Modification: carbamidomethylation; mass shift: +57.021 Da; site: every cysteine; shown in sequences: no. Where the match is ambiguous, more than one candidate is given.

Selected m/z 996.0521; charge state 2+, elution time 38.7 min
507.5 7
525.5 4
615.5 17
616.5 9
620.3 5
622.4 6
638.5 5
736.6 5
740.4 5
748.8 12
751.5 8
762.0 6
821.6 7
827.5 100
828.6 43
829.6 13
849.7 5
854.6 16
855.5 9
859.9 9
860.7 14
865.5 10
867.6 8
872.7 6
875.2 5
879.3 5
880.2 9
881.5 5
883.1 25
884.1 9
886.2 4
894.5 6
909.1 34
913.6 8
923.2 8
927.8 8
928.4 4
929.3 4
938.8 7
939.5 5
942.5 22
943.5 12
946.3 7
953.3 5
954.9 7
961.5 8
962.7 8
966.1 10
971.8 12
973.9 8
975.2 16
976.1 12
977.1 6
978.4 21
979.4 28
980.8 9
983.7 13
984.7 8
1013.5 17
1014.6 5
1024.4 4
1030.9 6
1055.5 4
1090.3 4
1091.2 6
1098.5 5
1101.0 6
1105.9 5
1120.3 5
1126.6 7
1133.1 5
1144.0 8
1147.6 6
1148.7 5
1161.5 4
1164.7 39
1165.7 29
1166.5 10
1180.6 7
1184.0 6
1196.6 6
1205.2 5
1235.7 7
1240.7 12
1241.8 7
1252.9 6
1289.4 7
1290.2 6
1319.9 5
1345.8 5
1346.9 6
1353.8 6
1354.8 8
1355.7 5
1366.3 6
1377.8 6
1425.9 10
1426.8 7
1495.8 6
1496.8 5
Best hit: LLGPDAAINLADPDGALAKR
Confidence: 99%
Close rivals: -
Modifications: none | Molecular formula: C87H147N25O28 | Calculated monoisotopic mass: 1990.0847 Da | Precursor mass error: +2.5 ppm | Matched intensity: 48% | Backbone bonds with an ion: 11 of 19 | From protein: Dynactin subunit 2 (Dctn2, Q6AYH5) | Stretches of unproven order: P4-D5, P13-D14, G15-K19
What each peak is:
y6	615.5
y6 M+1	616.5
b7-H2O	620.3
b7	638.5
y15^2+	748.8
b8	751.5
y8	827.5
y8 M+1	828.6
y17^2+	854.6
b9	865.5
y18^2+	883.1
b19^2+	909.1
y9	942.5
y9 M+1	943.5
b10-NH3	961.5
b10	978.4
y10	1013.5
y10 M+1	1014.6
y11	1126.6
b12-NH3	1147.6
b12-NH3 M+1	1148.7
b12	1164.7
b12 M+1	1165.7
y12	1240.7
y12 M+1	1241.8
y13	1353.8
y15	1495.8
y15 M+1	1496.8

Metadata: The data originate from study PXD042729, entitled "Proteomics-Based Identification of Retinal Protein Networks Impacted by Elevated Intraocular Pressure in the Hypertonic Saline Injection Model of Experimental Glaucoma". Sample species: Rattus norvegicus. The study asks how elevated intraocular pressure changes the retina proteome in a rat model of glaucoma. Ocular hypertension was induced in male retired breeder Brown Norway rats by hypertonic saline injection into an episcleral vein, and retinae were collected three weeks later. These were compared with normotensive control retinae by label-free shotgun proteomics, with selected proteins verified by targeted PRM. Proteins were cut into peptides with trypsin. Instrument | LTQ Orbitrap Velos. Fragment tolerance: 0.5 m/z.